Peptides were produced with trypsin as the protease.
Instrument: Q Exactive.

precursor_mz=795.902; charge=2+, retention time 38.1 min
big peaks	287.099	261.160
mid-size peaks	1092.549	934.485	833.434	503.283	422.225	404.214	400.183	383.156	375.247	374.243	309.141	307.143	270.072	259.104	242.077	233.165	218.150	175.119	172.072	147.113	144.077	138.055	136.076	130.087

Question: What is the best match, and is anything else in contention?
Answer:
* [Carbamidomethyl]-NDLVSATTTQVADAK (85%)

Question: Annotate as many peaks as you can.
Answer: 287.10 = b2, 400.18 = b3, 270.07 = b2-NH3, 383.16 = b3-NH3, 259.10 = a2, 147.11 = y1, 144.08 = a1, 1092.55 = y11, 172.07 = b1, 130.09 = y1-NH3, 404.21 = y4, 503.28 = y5, 218.15 = y2, 833.43 = y8, 934.49 = y9

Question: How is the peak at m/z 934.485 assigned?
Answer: The identity of the m/z 934.485 peak is y9: the last 9 residues (TTTQVADAK), charge 1+.

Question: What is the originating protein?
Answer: Inter-alpha-trypsin inhibitor heavy chain 2 (ITIH2, F7DAF6), residues 360 to 374.